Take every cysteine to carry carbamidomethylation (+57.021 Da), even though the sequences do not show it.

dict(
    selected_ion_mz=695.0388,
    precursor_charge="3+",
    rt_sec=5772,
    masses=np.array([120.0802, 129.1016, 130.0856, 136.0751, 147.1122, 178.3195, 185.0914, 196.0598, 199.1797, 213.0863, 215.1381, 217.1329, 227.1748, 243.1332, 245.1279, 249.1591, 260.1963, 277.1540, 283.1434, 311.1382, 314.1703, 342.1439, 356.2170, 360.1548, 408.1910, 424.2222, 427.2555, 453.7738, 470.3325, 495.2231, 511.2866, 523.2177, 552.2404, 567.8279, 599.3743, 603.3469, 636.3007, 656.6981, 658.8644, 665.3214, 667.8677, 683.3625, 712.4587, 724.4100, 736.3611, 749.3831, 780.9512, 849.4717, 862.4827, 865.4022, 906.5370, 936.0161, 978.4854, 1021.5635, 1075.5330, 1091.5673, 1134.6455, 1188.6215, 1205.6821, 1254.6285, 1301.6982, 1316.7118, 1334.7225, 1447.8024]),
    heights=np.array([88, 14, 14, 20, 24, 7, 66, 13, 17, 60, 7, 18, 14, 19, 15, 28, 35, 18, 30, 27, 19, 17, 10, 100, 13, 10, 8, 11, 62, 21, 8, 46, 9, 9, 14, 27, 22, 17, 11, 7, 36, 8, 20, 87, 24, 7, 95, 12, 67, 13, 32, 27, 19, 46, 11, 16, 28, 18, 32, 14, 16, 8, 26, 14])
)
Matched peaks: immonium F (120.0802), y1-18 (129.1016), y1-17 (130.0856), immonium Y (136.0751), y1 (147.1122), a2 (185.0914), internal IL-28 (199.1797), b2 (213.0863), internal LE-28 (215.1381), internal PF-28 (217.1329), internal IL (227.1748), internal LE (243.1332), internal PF (245.1279), internal YI-28 (249.1591), y2 (260.1963), internal YI (277.1540), internal FY-28 (283.1434), internal FY (311.1382), internal LEA (314.1703), b3-18 (342.1439), internal ILE (356.2170), b3 (360.1548), internal PFY (408.1910), internal FYI (424.2222), internal ILEA (427.2555), y8(2+) (453.7738), y4 (470.3325), a4 (495.2231), y9(2+) (511.2866), b4 (523.2177), y10(2+) (567.8279), y5 (599.3743), y11(2+) (603.3469), b5 (636.3007), y17(3+) (656.6981), y12-18(2+) (658.8644), y12(2+) (667.8677), y6 (712.4587), y13(2+) (724.4100), b6 (749.3831), y14(2+) (780.9512), y15(2+) (862.4827), y8 (906.5370), y16(2+) (936.0161), y9 (1021.5635), y10 (1134.6455), y11 (1205.6821), y12-18 (1316.7118), y12 (1334.7225), y13 (1447.8024)
Best candidate: DPFYILEALDGHLEPILK (0.99)
Mods: none; Molecular formula: C99H151N21O28; Share of listed intensity explained: 89%; Bond coverage: 15 of 17; Precursor neutral mass: 2082.095 Da; Order taken from the database: G11-H12, P15-I16

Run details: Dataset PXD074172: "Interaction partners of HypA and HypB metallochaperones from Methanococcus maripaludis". The sample under study is from Methanococcus maripaludis. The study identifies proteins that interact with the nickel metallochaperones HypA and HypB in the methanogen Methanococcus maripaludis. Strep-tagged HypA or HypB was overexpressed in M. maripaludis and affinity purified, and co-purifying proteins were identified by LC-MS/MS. Conditions of this sample: material: Strep-Tactin affinity-purified protein complexes. The sample was digested using trypsin. Data acquired on Orbitrap Fusion Lumos.